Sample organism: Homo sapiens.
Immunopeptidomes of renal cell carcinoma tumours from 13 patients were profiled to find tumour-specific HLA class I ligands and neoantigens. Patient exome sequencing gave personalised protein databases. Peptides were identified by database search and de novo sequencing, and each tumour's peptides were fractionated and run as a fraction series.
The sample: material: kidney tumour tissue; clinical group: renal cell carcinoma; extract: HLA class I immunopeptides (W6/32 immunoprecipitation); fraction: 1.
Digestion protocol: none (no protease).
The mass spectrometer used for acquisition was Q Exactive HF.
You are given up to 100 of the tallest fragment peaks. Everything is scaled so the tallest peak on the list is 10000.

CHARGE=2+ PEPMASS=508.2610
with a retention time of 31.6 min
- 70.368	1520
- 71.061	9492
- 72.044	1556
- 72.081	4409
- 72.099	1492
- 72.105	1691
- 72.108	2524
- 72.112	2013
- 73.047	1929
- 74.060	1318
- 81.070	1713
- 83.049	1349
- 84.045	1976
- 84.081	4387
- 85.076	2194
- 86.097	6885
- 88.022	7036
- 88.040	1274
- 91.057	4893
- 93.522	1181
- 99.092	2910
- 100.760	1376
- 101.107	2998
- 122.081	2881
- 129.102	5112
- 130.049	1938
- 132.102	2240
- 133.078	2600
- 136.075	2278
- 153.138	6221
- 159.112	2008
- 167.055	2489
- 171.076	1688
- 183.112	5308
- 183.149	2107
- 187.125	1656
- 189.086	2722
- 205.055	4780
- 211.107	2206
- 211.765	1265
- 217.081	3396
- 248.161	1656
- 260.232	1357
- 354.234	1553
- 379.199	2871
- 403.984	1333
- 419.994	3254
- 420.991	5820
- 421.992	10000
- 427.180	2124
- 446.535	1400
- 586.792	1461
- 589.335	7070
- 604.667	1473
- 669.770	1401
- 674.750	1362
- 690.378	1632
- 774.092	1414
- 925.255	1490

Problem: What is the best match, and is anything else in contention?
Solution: [Gln->pyro-Glu]-QVDTPIMTK
P(correct): 0.98
Close rivals: none close

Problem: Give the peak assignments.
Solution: 248.161 is y2, 379.199 is y3, 589.335 is y5, 690.378 is y6, 211.107 is b2, 427.180 is b4, 129.102 is y1-H2O, 84.045 is a1, 183.112 is a2, 72.081 is Imm-V, 74.060 is Imm-T, 84.081 is Imm-K-NH3, 86.097 is Imm-L/I, 88.040 is Imm-D, 101.107 is Imm-K

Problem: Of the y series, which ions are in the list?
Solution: y2, y3, y5 and y6.

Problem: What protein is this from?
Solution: Ewing's tumor-associated antigen 1 (ETAA1, Q9NY74), residues 346 to 354.

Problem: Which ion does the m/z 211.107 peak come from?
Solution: mz=211.107; ion=b2; description=the first 2 residues (QV), charge 1+

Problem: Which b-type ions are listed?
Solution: b2 and b4.